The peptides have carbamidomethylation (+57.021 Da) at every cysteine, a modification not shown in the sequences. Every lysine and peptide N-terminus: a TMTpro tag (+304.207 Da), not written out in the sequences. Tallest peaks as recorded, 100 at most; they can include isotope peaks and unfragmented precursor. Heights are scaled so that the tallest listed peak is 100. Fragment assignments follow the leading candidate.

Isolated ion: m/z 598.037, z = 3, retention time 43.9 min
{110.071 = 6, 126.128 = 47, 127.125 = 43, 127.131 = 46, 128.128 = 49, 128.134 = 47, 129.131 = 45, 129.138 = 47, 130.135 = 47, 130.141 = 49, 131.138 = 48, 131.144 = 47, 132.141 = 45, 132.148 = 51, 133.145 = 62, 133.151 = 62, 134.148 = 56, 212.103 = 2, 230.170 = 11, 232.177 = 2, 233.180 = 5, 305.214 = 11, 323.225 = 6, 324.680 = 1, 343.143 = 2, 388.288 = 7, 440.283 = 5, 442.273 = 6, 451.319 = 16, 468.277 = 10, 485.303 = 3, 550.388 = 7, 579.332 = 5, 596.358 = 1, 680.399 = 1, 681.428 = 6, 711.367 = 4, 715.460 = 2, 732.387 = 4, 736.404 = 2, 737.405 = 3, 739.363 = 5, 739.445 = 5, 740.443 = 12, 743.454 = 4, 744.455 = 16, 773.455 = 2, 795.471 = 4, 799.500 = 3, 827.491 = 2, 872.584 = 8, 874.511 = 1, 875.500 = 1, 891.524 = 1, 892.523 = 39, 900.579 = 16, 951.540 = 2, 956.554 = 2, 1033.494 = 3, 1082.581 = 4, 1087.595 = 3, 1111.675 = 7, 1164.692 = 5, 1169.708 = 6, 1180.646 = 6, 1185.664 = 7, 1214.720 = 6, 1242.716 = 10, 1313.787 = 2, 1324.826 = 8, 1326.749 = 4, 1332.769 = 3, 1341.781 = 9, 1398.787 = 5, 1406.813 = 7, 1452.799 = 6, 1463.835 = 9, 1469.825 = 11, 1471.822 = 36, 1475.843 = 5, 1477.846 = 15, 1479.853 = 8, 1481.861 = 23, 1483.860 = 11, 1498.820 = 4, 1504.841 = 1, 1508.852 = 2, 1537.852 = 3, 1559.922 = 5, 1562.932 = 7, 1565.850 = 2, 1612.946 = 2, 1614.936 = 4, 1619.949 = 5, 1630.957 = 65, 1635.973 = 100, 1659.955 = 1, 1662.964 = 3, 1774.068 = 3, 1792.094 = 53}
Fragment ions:
126.128,reporter
127.125,reporter
127.131,reporter
128.128,reporter
128.134,reporter
129.131,reporter
129.138,reporter
130.135,reporter
130.141,reporter
131.138,reporter
131.144,reporter
132.141,reporter
132.148,reporter
133.145,reporter
133.151,reporter
134.148,reporter
305.214,tag ion
343.143,int. PNM
440.283,a1
451.319,y1
468.277,b1
550.388,y2
681.428,y3
795.471,y4
872.584,a2
875.500,y5-NH3
892.523,y5
900.579,b2
1111.675,b4
1214.720,a5
1242.716,b5
1313.787,a6
1324.826,y6
1341.781,b6
1792.094,precursor
Matches: {"YKPNMVK": "99%"}
Modifications: only the fixed ones
Elemental formula: C64[13C]21H141N13[15N]6O19S
Explained intensity: 66%
Order not fixed by the main ion series: none

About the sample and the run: This sample is of Rattus norvegicus origin. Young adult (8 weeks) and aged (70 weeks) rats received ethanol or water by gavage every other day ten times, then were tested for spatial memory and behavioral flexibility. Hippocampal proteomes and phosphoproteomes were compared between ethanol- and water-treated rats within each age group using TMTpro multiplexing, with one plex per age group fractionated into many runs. Conditions of this sample: material: hippocampus; time: young adult (8 weeks old at start); tmt mix: ethanol gavage and water gavage rats; fraction: 22. The sample was digested using trypsin. Data acquired on Q Exactive HF.